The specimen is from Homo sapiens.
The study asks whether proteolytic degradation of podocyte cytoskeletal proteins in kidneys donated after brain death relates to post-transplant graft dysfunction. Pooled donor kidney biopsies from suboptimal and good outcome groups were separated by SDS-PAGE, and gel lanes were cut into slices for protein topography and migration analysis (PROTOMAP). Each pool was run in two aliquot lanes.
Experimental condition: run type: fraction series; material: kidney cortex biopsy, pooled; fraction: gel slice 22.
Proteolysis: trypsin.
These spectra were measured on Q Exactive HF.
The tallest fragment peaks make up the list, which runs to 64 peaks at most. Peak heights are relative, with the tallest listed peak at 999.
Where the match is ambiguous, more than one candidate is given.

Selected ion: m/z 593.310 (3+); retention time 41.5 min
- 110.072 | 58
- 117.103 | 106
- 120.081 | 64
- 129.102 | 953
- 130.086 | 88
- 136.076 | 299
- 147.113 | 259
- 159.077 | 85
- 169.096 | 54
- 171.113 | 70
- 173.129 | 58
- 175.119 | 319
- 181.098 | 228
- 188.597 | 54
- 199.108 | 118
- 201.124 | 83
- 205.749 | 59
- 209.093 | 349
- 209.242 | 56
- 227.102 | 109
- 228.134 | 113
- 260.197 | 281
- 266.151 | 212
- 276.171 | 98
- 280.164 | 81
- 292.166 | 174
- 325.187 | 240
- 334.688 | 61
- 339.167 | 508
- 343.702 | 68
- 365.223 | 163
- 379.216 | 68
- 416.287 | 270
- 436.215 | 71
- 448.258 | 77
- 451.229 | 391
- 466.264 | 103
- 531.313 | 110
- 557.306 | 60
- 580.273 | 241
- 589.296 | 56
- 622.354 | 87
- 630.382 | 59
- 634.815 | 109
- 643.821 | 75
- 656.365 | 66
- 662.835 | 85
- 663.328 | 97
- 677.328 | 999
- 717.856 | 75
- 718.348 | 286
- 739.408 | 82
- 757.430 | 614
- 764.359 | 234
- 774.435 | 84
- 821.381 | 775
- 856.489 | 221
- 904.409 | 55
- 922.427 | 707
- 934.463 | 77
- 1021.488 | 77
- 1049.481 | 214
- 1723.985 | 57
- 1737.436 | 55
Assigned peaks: 175.119 is y(1) +R, 451.229 is y(3) +FE, 580.273 is y(4) +E, 677.328 is y(5) +P, 339.167 is y(5)++, 764.359 is y(6) +S, 821.381 is y(7) +G, 922.427 is y(8) +T, 1021.488 is y(9) +V, 643.821 is y(12)++ +PPA, 292.166 is b(2) +YK, 343.702 is b(6)++, 757.430 is b(7) +A, 379.216 is b(7)++, 856.489 is b(8) +V, 904.409 is y(8)-H2O, 634.815 is y(12)-H2O++, 334.688 is b(6)-H2O++, 739.408 is b(7)-H2O, 159.077 is int(TG), 169.096 is int(PA), 171.113 is int(AV), 173.129 is int(VT-CO), 181.098 is int(TP-H2O), 199.108 is int(TP), 201.124 is int(VT), 209.093 is int(PE-H2O), 227.102 is int(PE), 266.151 is int(PPA), 466.264 is int(PPAVT), 120.081 is immonium F, 136.076 is immonium Y
Matches:
1. YKVTPPAVTGSPEFER, 0.99
Modifications: none
Elemental formula: C81H124N20O25
Explained intensity: 63%
Cleavages seen: 11 of 15
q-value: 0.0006
Species: Homo sapiens
Measured neutral mass: 1776.908 Da
Residues whose order the peaks leave open: Y1-K2, V3-T4, F14-E15